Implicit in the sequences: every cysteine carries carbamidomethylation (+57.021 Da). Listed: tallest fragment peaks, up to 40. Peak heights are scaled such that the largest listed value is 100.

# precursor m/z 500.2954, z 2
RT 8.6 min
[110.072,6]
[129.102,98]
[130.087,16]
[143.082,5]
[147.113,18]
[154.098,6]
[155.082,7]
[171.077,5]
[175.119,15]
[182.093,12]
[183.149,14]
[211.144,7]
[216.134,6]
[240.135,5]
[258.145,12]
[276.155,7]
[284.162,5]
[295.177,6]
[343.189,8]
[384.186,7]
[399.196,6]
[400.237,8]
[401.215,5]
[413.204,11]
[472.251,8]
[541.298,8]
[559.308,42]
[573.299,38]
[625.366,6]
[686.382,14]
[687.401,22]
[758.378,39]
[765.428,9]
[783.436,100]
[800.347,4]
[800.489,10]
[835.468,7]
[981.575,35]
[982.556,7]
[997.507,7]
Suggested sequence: QAIKPSVEK
Probability correct: 0.99
Modified residues: none | Theoretical neutral mass: 998.5760 Da | Error: +0.2 ppm | From protein: Phosphomannomutase (550926, A0A7M7H7R4) | Protein's organism: Apis mellifera | Order not shown by the fragments: Q1-A2, P5-S6
Annotated peaks:
129.10  y1-H2O
559.31  y5
687.40  y6
147.11  y1
130.09  y1-NH3
258.15  y2-H2O
182.09  b2-H2O
413.20  int PSVE
800.49  y7
541.30  y5-H2O
276.16  y2
835.47  b8-H2O
625.37  b6
295.18  b3-H2O
284.16  int PSV

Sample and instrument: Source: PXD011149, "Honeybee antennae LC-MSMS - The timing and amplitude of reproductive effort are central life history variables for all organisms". Source species: Apis mellifera. Peptides were produced with trypsin as the protease. Tandem mass spectra were obtained on Q Exactive.